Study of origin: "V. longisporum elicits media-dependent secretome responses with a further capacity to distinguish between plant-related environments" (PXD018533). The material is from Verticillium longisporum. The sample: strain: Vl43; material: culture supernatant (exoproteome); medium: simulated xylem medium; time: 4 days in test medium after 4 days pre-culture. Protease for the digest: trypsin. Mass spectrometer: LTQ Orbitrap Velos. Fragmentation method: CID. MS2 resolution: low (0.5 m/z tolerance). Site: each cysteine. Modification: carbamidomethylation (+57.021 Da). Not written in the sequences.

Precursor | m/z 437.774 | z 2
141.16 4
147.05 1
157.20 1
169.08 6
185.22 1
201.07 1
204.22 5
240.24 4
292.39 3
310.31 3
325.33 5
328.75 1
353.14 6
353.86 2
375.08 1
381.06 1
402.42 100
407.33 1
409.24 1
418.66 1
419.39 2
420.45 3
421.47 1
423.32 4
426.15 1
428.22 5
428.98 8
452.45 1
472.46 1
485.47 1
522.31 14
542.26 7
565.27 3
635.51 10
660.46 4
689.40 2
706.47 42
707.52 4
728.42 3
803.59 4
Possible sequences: {"APAIVLYK": "confident, 99%"}
Modified residues: none | Formula: C43H71N9O10 | Backbone bonds with an ion: 7 of 7 | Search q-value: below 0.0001 | Measured neutral mass: 873.533 Da
Identified fragments: 141.16 (a(2)), 169.08 (b(2)), 240.24 (b(3)), 310.31 (y(2)), 325.33 (a(4)), 353.14 (b(4)), 402.42 (y(7)^2), 423.32 (y(3)), 428.98 (parent-18^2), 522.31 (y(4)), 565.27 (b(6)), 635.51 (y(5)), 689.40 (y(6)-17), 706.47 (y(6)), 707.52 (y(6) M+1), 728.42 (b(7)), 803.59 (y(7))